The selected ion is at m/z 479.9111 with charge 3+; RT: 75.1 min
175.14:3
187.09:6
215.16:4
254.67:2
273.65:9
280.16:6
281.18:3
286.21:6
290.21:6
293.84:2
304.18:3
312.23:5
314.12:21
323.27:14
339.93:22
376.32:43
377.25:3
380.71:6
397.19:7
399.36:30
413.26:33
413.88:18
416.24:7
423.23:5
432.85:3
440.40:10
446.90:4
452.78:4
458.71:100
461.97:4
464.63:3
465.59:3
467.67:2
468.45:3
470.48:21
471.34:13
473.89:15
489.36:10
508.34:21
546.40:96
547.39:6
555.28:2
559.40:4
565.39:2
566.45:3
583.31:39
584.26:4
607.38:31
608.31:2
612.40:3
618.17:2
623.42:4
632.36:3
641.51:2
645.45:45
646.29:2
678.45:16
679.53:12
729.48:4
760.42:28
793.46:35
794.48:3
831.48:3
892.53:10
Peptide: [+229.1629]-M[+15.9949]MVADVFSHR, 75%; else [+229.1629]-MM[+15.9949]VADVFSHR, 20%
Protein match: Ubiquitin carboxyl-terminal hydrolase 11 (USP11, P51784); Observed mass: 1436.711 Da
Assignments for the leading candidate:
  175.14 y1
  273.65 y4(2+)
  312.23 y2
  323.27 y5(2+)
  339.93 b4(2+)
  399.36 y3
  446.90 b6(2+)
  508.34 b2
  546.40 y4
  547.39 y4 iso1
  607.38 b3
  608.31 b3 iso1
  632.36 b9(2+)
  645.45 y5
  646.29 y5 iso1
  678.45 b4
  760.42 y6
  793.46 b5
  794.48 b5 iso1
  831.48 y7
  892.53 b6

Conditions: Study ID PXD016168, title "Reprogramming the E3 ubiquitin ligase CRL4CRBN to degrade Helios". Species sampled: Homo sapiens. Sample details: run type: fraction series; strain: Jurkat; material: cells; health: T-cell acute lymphoblastic leukemia cell line; time: 4 hours; tmt channels: vehicle (DMSO) x3, ALV1 1 µM, ALV2 1 µM; fraction: 12. enzyme=trypsin. Fragmentation: CID; instrument: Orbitrap Fusion Lumos. The fragment scans are low resolution (about ±0.5 m/z).